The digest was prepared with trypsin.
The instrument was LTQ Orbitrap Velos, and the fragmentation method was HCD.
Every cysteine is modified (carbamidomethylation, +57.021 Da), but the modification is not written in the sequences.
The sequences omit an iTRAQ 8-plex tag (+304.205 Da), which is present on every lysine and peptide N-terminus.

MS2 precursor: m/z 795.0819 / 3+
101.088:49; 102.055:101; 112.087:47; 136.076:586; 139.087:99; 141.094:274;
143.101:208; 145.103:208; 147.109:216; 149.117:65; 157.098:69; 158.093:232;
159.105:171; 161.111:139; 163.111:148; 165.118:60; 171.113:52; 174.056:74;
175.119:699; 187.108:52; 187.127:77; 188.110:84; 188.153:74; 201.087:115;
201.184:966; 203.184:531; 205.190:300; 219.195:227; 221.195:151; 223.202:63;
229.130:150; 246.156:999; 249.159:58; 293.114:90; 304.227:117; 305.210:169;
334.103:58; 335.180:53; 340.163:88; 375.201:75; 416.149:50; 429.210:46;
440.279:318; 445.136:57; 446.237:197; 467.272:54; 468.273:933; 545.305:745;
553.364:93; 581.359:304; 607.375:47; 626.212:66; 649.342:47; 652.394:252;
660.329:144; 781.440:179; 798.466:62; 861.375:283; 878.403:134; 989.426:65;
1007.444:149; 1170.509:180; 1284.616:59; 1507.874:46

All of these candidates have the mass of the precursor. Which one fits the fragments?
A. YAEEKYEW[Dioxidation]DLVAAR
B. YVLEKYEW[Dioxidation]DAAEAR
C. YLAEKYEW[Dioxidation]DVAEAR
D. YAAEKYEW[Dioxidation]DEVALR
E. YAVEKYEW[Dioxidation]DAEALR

C, which is YLAEKYEW[Dioxidation]DVAEAR.

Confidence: strong, 90%
Assignments: 102.055 [imm E]; 112.087 [imm R-NH3]; 136.076 [imm Y]; 158.093 [y1-NH3]; 171.113 [internal-VA]; 175.119 [y1]; 201.087 [internal-AE]; 229.130 [y2-NH3]; 246.156 [y2]; 293.114 [internal-YE]; 305.210 [tag ion]; 334.103 [internal-W[Dioxidation]D]; 375.201 [y3]; 429.210 [y4-NH3]; 440.279 [a1]; 446.237 [y4]; 468.273 [b1]; 545.305 [y5]; 553.364 [a2]; 581.359 [b2]; 607.375 [b5 2+]; 626.212 [internal-YEW[Dioxidation]D]; 652.394 [b3]; 660.329 [y6]; 781.440 [b4]; 861.375 [y7-NH3]; 878.403 [y7]; 989.426 [y8-H2O]; 1007.444 [y8]; 1170.509 [y9]